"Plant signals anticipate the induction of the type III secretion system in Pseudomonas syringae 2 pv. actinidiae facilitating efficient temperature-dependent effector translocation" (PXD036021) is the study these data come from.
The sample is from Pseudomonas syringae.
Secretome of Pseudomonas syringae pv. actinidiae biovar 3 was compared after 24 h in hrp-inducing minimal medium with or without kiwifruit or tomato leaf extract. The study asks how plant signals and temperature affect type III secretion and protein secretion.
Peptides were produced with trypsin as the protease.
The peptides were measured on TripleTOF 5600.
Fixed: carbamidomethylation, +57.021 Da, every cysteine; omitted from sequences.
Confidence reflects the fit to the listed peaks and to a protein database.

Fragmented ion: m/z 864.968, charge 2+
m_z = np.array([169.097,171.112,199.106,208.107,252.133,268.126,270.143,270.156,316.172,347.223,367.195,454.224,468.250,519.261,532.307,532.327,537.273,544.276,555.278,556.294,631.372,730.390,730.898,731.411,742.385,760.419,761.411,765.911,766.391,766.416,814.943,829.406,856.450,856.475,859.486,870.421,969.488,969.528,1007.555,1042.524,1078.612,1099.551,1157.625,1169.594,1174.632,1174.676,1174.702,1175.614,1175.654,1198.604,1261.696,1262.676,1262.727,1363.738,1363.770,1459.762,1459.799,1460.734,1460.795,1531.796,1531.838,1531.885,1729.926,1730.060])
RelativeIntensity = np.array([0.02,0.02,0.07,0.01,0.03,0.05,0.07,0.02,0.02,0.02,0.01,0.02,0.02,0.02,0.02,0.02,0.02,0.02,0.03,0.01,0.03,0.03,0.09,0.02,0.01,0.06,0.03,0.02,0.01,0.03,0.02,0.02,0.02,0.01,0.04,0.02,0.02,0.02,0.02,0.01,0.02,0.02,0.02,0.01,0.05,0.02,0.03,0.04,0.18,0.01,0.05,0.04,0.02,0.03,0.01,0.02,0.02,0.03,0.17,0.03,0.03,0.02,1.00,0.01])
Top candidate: TPAPTSPAFVEVGQTVK - 0.99
Modifications: none | Formula: C78H125N19O25 | Theoretical neutral mass: 1727.9094 Da | Backbone bonds with an ion: 10 of 16
Labelled peaks: {"a2": 171.112, "b2": 199.106, "b3-H2O": 252.133, "b3": 270.143, "y3": 347.223, "b4": 367.195, "int. PAPTS": 454.224, "b5": 468.250, "y5": 532.307, "b6-H2O": 537.273, "int. PAFVE": 544.276, "b6": 555.278, "y6": 631.372, "y14++": 730.390, "y7": 760.419, "y15++": 765.911, "y15++ isotope": 766.416, "parent-NH3++": 856.450, "y8": 859.486, "b9": 870.421, "b10": 969.488, "y11-NH3": 1157.625, "y11": 1174.632, "y12": 1261.696, "y14": 1459.762}